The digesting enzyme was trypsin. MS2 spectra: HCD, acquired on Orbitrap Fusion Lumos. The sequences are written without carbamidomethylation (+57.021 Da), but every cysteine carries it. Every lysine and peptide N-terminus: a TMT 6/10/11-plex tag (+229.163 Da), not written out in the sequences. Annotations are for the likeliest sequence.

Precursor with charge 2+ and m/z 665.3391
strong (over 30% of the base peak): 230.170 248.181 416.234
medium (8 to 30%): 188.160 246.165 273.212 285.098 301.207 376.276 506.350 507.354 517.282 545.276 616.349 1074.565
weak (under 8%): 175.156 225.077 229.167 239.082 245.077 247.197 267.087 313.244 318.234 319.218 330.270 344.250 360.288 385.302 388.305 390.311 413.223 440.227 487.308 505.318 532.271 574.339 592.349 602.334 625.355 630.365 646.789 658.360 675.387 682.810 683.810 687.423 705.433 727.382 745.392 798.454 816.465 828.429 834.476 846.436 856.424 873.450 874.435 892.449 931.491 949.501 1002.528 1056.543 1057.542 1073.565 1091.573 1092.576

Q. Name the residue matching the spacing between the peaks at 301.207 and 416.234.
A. The difference is 115.027, which corresponds to aspartate (D), residue mass 115.027.

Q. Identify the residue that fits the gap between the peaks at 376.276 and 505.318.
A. Peak-to-peak difference 129.042; matches glutamate (E), residue mass 129.043.

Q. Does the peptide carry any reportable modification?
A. Yes, as follows: phosphorylation on S5.

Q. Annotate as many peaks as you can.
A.
376.276: y1 +K
505.318: y2 +E
301.207: b1 +A
416.234: b2 +D
545.276: b3 +E
658.360: b4 +L
487.308: y2-18
574.339: y3-98
687.423: y4-98
816.465: y5-98
931.491: y6-98
727.382: b5-98
856.424: b6-98
273.212: a1
517.282: a3
630.365: a4
616.349: p-98^2+
230.170: intact tag

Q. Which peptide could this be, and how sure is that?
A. ADELS[+79.9663]EK
Est. probability: 0.99